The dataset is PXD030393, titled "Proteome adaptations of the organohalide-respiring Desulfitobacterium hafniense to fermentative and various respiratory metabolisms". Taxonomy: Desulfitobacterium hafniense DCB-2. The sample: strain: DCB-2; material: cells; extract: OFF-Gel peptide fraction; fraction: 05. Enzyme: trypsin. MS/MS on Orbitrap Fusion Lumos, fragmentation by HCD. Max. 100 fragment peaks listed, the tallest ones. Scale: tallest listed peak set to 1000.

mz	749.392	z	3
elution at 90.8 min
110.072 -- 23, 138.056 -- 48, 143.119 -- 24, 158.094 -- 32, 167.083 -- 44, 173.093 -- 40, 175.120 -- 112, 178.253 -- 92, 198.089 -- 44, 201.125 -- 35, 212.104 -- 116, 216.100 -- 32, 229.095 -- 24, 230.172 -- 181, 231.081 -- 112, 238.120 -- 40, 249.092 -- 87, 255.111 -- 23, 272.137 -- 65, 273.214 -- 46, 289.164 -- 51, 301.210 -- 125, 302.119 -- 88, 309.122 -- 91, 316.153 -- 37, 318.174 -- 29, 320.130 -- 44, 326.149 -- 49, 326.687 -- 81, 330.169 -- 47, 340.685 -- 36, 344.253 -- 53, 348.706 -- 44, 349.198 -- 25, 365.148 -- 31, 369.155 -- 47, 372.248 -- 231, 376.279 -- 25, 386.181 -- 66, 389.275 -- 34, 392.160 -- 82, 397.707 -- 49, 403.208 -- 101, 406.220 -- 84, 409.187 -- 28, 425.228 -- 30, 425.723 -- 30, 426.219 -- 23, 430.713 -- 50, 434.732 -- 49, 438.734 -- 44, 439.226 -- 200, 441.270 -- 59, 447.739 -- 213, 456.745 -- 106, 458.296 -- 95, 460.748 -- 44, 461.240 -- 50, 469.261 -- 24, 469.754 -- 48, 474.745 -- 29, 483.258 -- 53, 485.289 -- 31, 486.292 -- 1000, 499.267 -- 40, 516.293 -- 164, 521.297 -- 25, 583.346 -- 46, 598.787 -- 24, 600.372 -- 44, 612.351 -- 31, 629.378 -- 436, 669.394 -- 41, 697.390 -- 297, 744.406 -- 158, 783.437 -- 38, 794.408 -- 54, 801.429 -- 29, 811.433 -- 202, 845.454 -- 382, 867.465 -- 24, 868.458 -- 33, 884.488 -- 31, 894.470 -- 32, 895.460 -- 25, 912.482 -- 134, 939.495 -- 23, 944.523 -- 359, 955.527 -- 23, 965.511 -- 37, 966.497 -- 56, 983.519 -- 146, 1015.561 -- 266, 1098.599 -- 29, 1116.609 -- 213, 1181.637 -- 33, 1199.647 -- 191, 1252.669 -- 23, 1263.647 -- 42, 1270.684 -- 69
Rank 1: (+229.16)-AANPNNTAM(+15.99)TAVTDILNNR 99%
Chemical formula: C89[13C]4H157N28[15N]O33S | Calculated monoisotopic mass: 2245.1324 Da | Share of listed intensity explained: 74% | Order not fixed by the main ion series: none
What each peak is:
y1-NH3	158.094
int TA	173.093
y1	175.120
int NT-H2O	198.089
int VT	201.125
int NP	212.104
int NT	216.100
int NN	229.095
intact tag	230.172
int M(+15.99)T-H2O	231.081
int M(+15.99)T	249.092
y2-NH3	272.137
a1	273.214
y2	289.164
b1	301.210
int TAM(+15.99)-H2O	302.119
int VTD	316.153
int TAM(+15.99)	320.130
int NPN	326.149
int TDI	330.169
a2	344.253
b2	372.248
y3-NH3	386.181
y3	403.208
a3	458.296
b3-NH3	469.261
b3	486.292
y4-NH3	499.267
y4	516.293
b4	583.346
y5-NH3	612.351
y5	629.378
a5	669.394
b5	697.390
y6	744.406
a6	783.437
b6-NH3	794.408
b6	811.433
y7	845.454
a7	884.488
b7-H2O	894.470
b7-NH3	895.460
b7	912.482
y8	944.523
a8	955.527
b8-H2O	965.511
b8-NH3	966.497
b8	983.519
y9	1015.561
y10-H2O	1098.599
y10	1116.609
y11-CH4SO	1199.647
y11	1263.647
y12-CH4SO	1270.684